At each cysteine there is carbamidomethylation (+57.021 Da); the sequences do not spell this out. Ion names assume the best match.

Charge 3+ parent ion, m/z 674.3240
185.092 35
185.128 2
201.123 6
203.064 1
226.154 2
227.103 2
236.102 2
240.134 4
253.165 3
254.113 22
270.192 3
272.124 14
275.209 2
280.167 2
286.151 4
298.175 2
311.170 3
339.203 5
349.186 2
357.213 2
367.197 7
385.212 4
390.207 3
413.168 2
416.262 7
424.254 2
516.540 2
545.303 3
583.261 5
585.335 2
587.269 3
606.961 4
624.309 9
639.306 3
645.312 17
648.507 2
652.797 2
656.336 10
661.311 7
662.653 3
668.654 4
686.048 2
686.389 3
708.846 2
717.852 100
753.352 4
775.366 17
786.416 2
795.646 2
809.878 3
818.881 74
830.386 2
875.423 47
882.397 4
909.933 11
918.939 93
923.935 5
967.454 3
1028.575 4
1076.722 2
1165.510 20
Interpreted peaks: y3 +NTR = 390.207; y5 +SF = 624.309; y6 +E = 753.352; y7 +E = 882.397; y10 +PGE = 1165.510; y10++ = 583.261; y11++ +R = 661.311; y12++ +I = 717.852; y13++ +D = 775.366; y14++ +S = 818.881; y15++ +L = 875.423; y16++ +S = 918.939; y17+++ +P = 645.312; b2 +SP = 185.092; b3 +S = 272.124; b4 +L = 385.212; b6 +SD = 587.269; y11-NH3++ = 652.797; y12-H2O++ = 708.846; y14-H2O++ = 809.878; y16-H2O++ = 909.933; b3-H2O = 254.113; b4-H2O = 367.197; a4 = 357.213; prec-NH3+++ = 668.654; internal SL = 201.123; internal SD = 203.064; internal IR = 270.192; internal PSL-H2O = 280.167; internal PSL = 298.175; internal PGEE = 413.168
Assignment: SPSLSDIRPGEEESFNTR (99%)
Molecular formula: C84H133N25O33 | Theoretical neutral mass: 2019.9498 Da | Intensity explained: 85% | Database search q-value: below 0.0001 | Protein match: NIPSNAP domain-containing protein (CTHT_0010700, G0S0N9) | Protein positions: 37-54 | Precursor neutral mass: 2019.950 Da | Stretches of unproven order: P9-E11, S14-F15, N16-R18

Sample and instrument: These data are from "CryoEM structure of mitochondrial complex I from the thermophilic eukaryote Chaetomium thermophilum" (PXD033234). The sample material stems from Thermochaetoides thermophila. Proteins were cut into peptides with trypsin. Run on Orbitrap Fusion Lumos, fragmented with HCD.